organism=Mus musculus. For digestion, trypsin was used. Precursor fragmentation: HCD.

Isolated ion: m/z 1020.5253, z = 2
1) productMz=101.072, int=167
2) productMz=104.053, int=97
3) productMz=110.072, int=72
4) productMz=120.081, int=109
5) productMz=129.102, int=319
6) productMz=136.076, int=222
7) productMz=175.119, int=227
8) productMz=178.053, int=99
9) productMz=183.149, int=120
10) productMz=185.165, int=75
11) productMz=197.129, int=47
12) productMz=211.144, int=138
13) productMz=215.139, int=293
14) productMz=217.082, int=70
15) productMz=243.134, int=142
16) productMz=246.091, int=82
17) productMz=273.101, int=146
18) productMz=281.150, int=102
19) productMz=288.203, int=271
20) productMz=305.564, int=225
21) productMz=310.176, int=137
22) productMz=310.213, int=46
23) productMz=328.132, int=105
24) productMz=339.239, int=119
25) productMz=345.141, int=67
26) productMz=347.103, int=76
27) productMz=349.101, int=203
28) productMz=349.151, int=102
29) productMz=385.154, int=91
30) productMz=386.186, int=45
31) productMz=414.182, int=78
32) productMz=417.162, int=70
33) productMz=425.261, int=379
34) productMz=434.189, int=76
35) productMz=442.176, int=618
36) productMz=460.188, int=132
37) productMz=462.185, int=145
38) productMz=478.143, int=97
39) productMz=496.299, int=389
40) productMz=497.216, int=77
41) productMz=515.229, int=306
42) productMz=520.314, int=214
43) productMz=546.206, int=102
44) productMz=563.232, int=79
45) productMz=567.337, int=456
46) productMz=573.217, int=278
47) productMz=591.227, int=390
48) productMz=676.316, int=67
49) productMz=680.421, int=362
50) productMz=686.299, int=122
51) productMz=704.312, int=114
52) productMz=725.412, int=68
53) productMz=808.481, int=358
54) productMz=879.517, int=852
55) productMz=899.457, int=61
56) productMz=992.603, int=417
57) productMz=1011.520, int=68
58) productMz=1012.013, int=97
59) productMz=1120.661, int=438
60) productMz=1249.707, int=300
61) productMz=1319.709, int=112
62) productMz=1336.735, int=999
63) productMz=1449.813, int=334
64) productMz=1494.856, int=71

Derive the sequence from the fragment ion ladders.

Precursor m/z 1020.5253 at 2+ works out to 2039.036 Da neutral mass.

Beginning at water plus a proton (19.018), read the y ions from the C-terminus:
y1 175.119: +156.101 = R
y2 288.203: +113.084 = L/I
y3 425.261: +137.058 = H
y4 496.299: +71.038 = A
y5 567.337: +71.038 = A
y6 680.421: +113.084 = L/I
y7 808.481: +128.060 = Q
y8 879.517: +71.036 = A
y9 992.603: +113.086 = L/I
y10 1120.661: +128.058 = Q
y11 1249.707: +129.046 = E
y12 1336.735: +87.028 = S
y13 1449.813: +113.078 = L/I
The last y ion falls 590.23 short of MH+, which corresponds to a gap that this step does not resolve

Here is the b series, read from the N-terminus and starting from a proton (1.007):
b2 243.134: +242.127 = possibly E + L/I, or K + N (order not shown)
b ion 460.188: +217.054 = possibly C(+57.02) + G (order not shown)
b ion 591.227: +131.039 = M
b ion 704.312: +113.085 = L/I

The steps fix [gap 242.127][gap 217.054]MLSEQLAQLAAHLR, where a mass stands for residues that they leave open. Leu and Ile weigh the same, so both are written L.

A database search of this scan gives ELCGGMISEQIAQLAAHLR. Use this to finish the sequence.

242.127 = EL (calculated 242.127)
217.054 = CGG (calculated 217.052)
Peptide mass: 2039.029 Da (calculated).

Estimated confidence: 99%
Peak annotations: 101.072 [imm(Q)], 104.053 [imm(M)], 110.072 [imm(H)], 175.119 [y1], 215.139 [a2], 217.082 [SE internal], 243.134 [b2], 246.091 [GGM internal], 288.203 [y2], 328.132 [b3-H2O], 345.141 [SEQ internal], 349.101 [CGGM internal], 385.154 [b4-H2O], 425.261 [y3], 442.176 [b5-H2O], 460.188 [b5], 496.299 [y4], 563.232 [a6], 567.337 [y5], 573.217 [b6-H2O], 591.227 [b6], 676.316 [a7], 680.421 [y6], 686.299 [b7-H2O], 704.312 [b7], 725.412 [y13 2+], 808.481 [y7], 879.517 [y8], 899.457 [y17 2+], 992.603 [y9], 1011.520 [precursor-H2O 2+], 1012.013 [precursor-NH3 2+], 1120.661 [y10], 1249.707 [y11], 1319.709 [y12-NH3], 1336.735 [y12], 1449.813 [y13]